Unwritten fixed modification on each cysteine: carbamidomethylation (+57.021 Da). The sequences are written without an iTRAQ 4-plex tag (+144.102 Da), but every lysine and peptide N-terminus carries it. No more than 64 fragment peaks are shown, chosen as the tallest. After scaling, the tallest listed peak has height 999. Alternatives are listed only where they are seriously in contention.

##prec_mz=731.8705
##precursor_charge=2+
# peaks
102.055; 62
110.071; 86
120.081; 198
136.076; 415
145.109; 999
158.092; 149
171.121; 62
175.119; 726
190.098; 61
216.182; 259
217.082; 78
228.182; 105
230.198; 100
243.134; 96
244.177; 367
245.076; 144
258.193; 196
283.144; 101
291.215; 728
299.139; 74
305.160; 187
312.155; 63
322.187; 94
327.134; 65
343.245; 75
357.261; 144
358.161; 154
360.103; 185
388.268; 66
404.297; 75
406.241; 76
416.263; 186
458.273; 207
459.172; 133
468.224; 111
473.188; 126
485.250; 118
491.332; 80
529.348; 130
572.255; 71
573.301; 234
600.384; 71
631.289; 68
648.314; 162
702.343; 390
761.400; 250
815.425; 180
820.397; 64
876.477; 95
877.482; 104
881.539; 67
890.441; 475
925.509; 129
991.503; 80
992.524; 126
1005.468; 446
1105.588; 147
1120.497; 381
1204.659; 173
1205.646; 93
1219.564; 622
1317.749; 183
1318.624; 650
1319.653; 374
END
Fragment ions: {"175.119": "y1", "322.187": "y2", "485.250": "y3", "648.314": "y4", "761.400": "y5", "890.441": "y6", "1005.468": "y7", "1120.497": "y8", "1219.564": "y9", "244.177": "b1", "343.245": "b2", "458.273": "b3", "573.301": "b4", "702.343": "b5", "815.425": "b6", "158.092": "y1-NH3", "305.160": "y2-NH3", "468.224": "y3-NH3", "631.289": "y4-NH3", "216.182": "a1", "217.082": "internal DE-CO", "243.134": "internal EI", "245.076": "internal DE", "299.139": "internal YY-CO", "327.134": "internal YY", "358.161": "internal DEI", "360.103": "internal DDE", "459.172": "internal VDDE", "473.188": "internal DDEI", "102.055": "immonium E", "120.081": "immonium F", "136.076": "immonium Y", "145.109": "intact tag"}
Best hit: VVDDEIYYFR
Chance of being right: 99%
Close rivals: n/a
PTMs: only the fixed ones; Error: +0.2 ppm; Matched intensity: 64%; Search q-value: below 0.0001; From protein: Protein polybromo-1 (Pbrm1, Q8BSQ9); Location: 1283-1292; Protein's organism: Mus musculus; Neutral mass: 1461.726 Da

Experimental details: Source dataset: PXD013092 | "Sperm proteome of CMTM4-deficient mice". The material is from Mus musculus. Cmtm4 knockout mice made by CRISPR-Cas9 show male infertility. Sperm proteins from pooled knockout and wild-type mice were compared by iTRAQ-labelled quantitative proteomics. Experimental condition: material: sperm; itraq mix: Cmtm4 knockout and wild type. Digested with trypsin. What were the spectra measured on? Q Exactive.